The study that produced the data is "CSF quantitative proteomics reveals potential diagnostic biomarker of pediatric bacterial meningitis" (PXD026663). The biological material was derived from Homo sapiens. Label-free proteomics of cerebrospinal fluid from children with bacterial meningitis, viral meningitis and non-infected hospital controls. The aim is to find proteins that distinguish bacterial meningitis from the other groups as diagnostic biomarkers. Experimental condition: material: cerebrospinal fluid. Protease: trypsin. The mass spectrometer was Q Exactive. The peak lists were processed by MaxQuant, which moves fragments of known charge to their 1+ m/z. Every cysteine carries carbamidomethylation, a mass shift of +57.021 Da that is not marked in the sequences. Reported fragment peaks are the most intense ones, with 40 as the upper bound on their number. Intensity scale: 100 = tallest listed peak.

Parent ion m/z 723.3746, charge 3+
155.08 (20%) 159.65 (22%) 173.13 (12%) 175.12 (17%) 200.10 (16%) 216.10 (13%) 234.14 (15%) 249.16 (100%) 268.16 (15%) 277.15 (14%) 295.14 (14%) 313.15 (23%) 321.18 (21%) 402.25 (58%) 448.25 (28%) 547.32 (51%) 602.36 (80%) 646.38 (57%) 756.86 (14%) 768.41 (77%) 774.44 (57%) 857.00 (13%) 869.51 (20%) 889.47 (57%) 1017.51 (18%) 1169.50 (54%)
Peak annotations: y1 (175.12), int PGL (268.16), int PSQ-H2O (295.14), int PSQ (313.15), y4 (448.25), y5 (547.32), y6 (646.38), b7 (768.41), y8 (774.44), y9 (889.47)
Assignment: KEWGPGLPSQAQDGAVVTATR [90%]
Molecular formula: C94H150N28O31 | Precursor mass error: -0.1 ppm | Share of listed intensity explained: 45% | Backbone bonds with an ion: 7 of 20 | From protein: Draxin (DRAXIN, Q8NBI3) | Protein positions: 65-85 | Species: Homo sapiens | Order not fixed by the main ion series: K1-L7, P8-Q12, G14-A15, T18-T20